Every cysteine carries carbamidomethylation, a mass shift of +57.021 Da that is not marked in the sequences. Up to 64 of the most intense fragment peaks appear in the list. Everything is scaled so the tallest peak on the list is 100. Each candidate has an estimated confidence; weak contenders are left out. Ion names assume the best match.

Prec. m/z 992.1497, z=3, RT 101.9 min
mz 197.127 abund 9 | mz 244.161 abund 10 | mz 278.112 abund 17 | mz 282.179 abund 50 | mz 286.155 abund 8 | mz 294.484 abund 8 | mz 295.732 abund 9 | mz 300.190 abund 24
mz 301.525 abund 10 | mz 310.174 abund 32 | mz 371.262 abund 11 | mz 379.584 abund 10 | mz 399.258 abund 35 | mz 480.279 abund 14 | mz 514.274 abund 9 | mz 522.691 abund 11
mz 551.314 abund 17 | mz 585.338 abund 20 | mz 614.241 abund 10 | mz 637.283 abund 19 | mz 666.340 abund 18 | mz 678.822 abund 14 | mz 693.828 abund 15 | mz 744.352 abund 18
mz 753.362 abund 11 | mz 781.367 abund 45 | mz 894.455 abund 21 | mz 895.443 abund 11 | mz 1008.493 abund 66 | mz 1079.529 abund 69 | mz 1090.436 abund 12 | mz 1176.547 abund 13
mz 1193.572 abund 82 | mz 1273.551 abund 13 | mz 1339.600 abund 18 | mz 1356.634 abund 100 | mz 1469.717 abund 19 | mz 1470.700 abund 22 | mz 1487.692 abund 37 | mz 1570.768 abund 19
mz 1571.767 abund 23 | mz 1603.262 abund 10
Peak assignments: 310.174 y(2); 480.279 y(4); 551.314 y(5); 666.340 y(6); 781.367 y(7); 894.455 y(8); 1008.493 y(9); 1079.529 y(10); 1193.572 y(11); 1356.634 y(12); 678.822 y(12) 2+; 1469.717 y(13); 1570.768 y(14); 300.190 b(3); 399.258 b(4); 585.338 b(5); 1176.547 y(11)-NH3; 1339.600 y(12)-NH3; 282.179 b(3)-H2O; 1273.551 b(12)-H2O; 1487.692 b(14)-H2O; 371.262 a(4); 278.112 int YN; 286.155 int VW; 1571.767 y(14) isotope
Suggested sequence: ISVVWNDDSSSTLTIYNANIDDAGIYK [almost certain]
PTMs: none
Formula: C131H200N32O47
Explained intensity: 79%
Backbone bonds with an ion: 15 of 26
From protein: Neural cell adhesion molecule 1 (NCAM1, P13591)
Position in protein: 69-95
Organism: Homo sapiens
Measured neutral mass: 2973.427 Da

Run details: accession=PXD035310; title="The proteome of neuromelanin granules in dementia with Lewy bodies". The sample was taken from Homo sapiens. Protein digestion was performed with trypsin. Which instrument and fragmentation? Orbitrap Fusion Lumos and HCD.